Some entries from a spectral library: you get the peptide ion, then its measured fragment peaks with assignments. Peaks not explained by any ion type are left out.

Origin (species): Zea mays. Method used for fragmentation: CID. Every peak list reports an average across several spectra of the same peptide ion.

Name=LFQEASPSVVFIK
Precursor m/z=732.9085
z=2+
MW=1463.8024
	'233.159' '178' [a2+]
	'258.101' '58' [internal-QE]
	'261.154' '130' [b2+]
	'276.128' '145' [internal-FQ]
	'329.139' '55' [internal-QEA]
	'389.211' '234' [b3+]
	'395.238' '96' [y7++]
	'405.169' '65' [internal-FQE]
	'407.257' '168' [y3+]
	'476.206' '117' [internal-FQEA]
	'490.258' '65' [a4+]
	'506.326' '167' [y4+]
	'518.253' '300' [b4+]
	'530.290' '48' [internal-PSVVF]
	'561.297' '75' [a5+]
	'572.258' '56' [b5-NH3+]
	'589.290' '227' [b5+]
	'593.818' '566' [y11-H2O++]
	'602.824' '424' [y11++]
	'643.371' '63' [internal-PSVVFI]
	'658.310' '97' [b6-H2O+]
	'667.848' '152' [y12-NH3++]
	'676.320' '114' [b6+]
	'676.353' '185' [y12++]
	'723.891' '116' [parent-H2O++]
	'724.388' '121' [parent-NH3++]
	'789.474' '999' [y7+]
	'876.506' '799' [y8+]
	'947.542' '695' [y9+]
	'1058.543' '116' [b10+]
	'1076.583' '768' [y10+]
	'1204.644' '208' [y11+]
$$$$
Confidence in the match: firm, 99%

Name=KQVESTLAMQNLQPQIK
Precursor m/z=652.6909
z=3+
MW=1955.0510
	'356.219' '86' [b3+]
	'393.714' '149' [b7++]
	'485.267' '235' [b4+]
	'485.300' '957' [y4+]
	'558.784' '176' [b10++]
	'596.336' '203' [y5-NH3+]
	'613.357' '394' [y5+]
	'615.801' '148' [b11++]
	'616.307' '175' [b11++ iso1]
	'672.337' '318' [b12++]
	'673.341' '525' [b6+]
	'726.439' '409' [y6+]
	'768.409' '66' [b7-H2O+]
	'786.424' '423' [b7+]
	'823.455' '85' [y7-NH3+]
	'840.480' '651' [y7+]
	'857.461' '999' [b8+]
	'951.507' '278' [y8-NH3+]
	'968.536' '289' [y8+]
	'1099.575' '133' [y9+]
	'1116.550' '51' [b10+]
	'1153.575' '92' [y10-NH3+]
$$$$
Confidence in the match: firm, 99%

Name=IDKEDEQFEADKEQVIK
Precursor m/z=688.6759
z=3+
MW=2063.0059
	'201.123' '144' [a2+]
	'487.325' '227' [y4+]
	'530.280' '160' [y9++]
	'567.754' '122' [b9++]
	'598.346' '115' [y5-H2O+]
	'601.284' '181' [b5+]
	'603.815' '133' [y10++]
	'612.633' '283' [y15+++]
	'616.366' '119' [y5+]
	'650.973' '442' [y16+++]
	'651.308' '723' [y16+++ iso1]
	'723.861' '113' [y12-NH3++]
	'744.454' '345' [y6+]
	'789.860' '354' [y13++]
	'845.374' '341' [y14-H2O++]
	'853.354' '398' [b14++]
	'854.395' '999' [y14++]
	'858.374' '330' [b7+]
	'859.492' '145' [y7+]
	'894.397' '145' [b15-NH3++]
	'902.903' '189' [b15++]
	'909.450' '184' [y15-H2O++]
	'918.444' '584' [y15++]
	'930.514' '267' [y8+]
	'950.936' '180' [b16-NH3++]
	'959.451' '207' [b16++]
	'975.970' '340' [y16++]
	'1059.556' '282' [y9+]
	'1334.685' '115' [y11+]
$$$$
Confidence in the match: firm, 99%

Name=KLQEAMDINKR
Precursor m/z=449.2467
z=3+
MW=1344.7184
	'352.227' '159' [b3-H2O+]
	'353.212' '85' [b3-NH3+]
	'370.242' '141' [b3+]
	'371.185' '80' [internal-LQE]
	'388.701' '84' [y6++]
	'400.227' '92' [y3-NH3+]
	'417.250' '650' [y3+]
	'443.243' '74' [parent-H2O+++]
	'482.250' '97' [b4-NH3+]
	'488.729' '81' [y8++]
	'499.284' '174' [b4+]
	'513.306' '101' [y4-NH3+]
	'530.334' '459' [y4+]
	'542.331' '94' [a5+]
	'543.760' '162' [y9-H2O++]
	'544.261' '164' [y9-NH3++]
	'552.776' '71' [y9++]
	'553.288' '80' [b5-NH3+]
	'570.323' '259' [b5+]
	'609.316' '64' [y10++]
	'627.356' '79' [y5-H2O+]
	'645.356' '999' [y5+]
	'683.348' '79' [b6-H2O+]
	'776.403' '282' [y6+]
	'799.363' '81' [b7-NH3+]
	'816.383' '247' [b7+]
	'847.435' '301' [y7+]
	'929.488' '63' [b8+]
	'958.472' '79' [y8-H2O+]
	'976.496' '183' [y8+]
$$$$
Confidence in the match: firm, 99%

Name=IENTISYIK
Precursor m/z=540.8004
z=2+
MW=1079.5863
	'215.144' '318' [a2+]
	'243.137' '238' [b2+]
	'260.194' '24' [y2+]
	'357.172' '19' [b3+]
	'423.260' '61' [y3+]
	'440.213' '23' [b4-H2O+]
	'458.218' '17' [b4+]
	'510.298' '299' [y4+]
	'623.381' '183' [y5+]
	'724.427' '180' [y6+]
	'820.453' '29' [y7-H2O+]
	'821.437' '68' [y7-NH3+]
	'838.475' '999' [y7+]
	'949.502' '64' [y8-H2O+]
	'967.521' '577' [y8+]
$$$$
Confidence in the match: firm, 99%

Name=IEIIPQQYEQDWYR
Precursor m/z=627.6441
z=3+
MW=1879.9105
	'243.132' '171' [b2+]
	'338.174' '138' [y2+]
	'354.170' '242' [internal-PQQ]
	'356.210' '222' [b3+]
	'440.178' '174' [y6-NH3++]
	'452.279' '158' [internal-IIPQ]
	'469.295' '415' [b4+]
	'506.237' '194' [y3-H2O+]
	'507.215' '276' [y3-NH3+]
	'517.226' '252' [internal-PQQY]
	'639.281' '385' [y4+]
	'694.399' '269' [b6+]
	'698.292' '314' [y10-NH3++]
	'706.802' '798' [y10++]
	'754.829' '138' [y11-NH3++]
	'767.334' '933' [y5+]
	'805.436' '137' [b7-NH3+]
	'811.380' '138' [y12-NH3++]
	'896.390' '476' [y6+]
	'1059.445' '999' [y7+]
	'1170.469' '147' [y8-NH3+]
$$$$
Confidence in the match: firm, 99%